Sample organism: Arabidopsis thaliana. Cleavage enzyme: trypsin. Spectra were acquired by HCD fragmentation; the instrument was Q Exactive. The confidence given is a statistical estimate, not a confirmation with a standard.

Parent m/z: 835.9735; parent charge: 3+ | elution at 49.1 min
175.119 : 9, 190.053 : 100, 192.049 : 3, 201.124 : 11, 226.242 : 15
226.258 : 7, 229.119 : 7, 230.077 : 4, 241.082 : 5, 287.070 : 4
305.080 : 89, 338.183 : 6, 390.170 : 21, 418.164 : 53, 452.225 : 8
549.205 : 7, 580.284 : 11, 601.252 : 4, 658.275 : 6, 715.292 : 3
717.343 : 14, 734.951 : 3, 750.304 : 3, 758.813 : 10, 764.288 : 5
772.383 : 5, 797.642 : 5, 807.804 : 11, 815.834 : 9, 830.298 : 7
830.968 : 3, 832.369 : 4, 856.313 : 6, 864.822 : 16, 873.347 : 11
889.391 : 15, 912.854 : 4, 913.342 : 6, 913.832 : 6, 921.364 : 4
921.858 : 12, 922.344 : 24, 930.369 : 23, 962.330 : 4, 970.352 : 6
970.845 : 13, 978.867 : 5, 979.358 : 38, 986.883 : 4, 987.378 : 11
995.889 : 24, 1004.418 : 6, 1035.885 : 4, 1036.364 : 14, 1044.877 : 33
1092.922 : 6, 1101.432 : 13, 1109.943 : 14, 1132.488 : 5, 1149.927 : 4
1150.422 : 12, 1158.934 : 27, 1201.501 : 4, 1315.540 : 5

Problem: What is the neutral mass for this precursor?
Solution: M = (m/z − 1.00728) × 3 = 2504.899 Da.

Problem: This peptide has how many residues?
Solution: 20 residues.

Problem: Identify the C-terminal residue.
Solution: R = arginine.

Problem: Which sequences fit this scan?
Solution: [Acetyl]-M[Oxidation]DLMNDNSNNS[Phospho]QDGDHQNYR
Probability: 99%
Lower-ranked matches: -

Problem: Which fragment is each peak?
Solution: 175.119 -> y1, 190.053 -> b1, 201.124 -> DL-CO internal, 229.119 -> DL internal, 230.077 -> ND internal, 241.082 -> b2-CH4SO, 287.070 -> b2-H2O, 305.080 -> b2, 338.183 -> y2, 390.170 -> a3, 418.164 -> b3, 452.225 -> y3, 549.205 -> b4, 580.284 -> y4, 601.252 -> y10-H3PO4^2, 658.275 -> y11-H3PO4^2, 715.292 -> y12-H3PO4^2, 717.343 -> y5, 758.813 -> y13-H3PO4^2, 764.288 -> y12^2, 807.804 -> y13^2, 815.834 -> y14-H3PO4^2, 830.298 -> p-NH3^3, 832.369 -> y6, 856.313 -> y14-NH3^2, 864.822 -> y14^2, 873.347 -> y15-H3PO4^2, 889.391 -> y7, 922.344 -> y15^2, 930.369 -> y16-H3PO4^2, 962.330 -> b8-NH3, 970.352 -> y16-H2O^2, 970.845 -> y16-NH3^2, 978.867 -> b17-H3PO4^2, 979.358 -> b8, 995.889 -> y17-H3PO4^2, 1004.418 -> y8, 1035.885 -> b18-H3PO4^2, 1036.364 -> y17-NH3^2, 1044.877 -> y17^2, 1109.943 -> y19-H3PO4^2, 1132.488 -> y9, 1149.927 -> y19-H2O^2, 1150.422 -> y19-NH3^2, 1158.934 -> y19^2, 1201.501 -> y10-H3PO4, 1315.540 -> y11-H3PO4

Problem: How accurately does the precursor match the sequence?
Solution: The calculated m/z comes out at 835.9726, for an error of +1.1 ppm.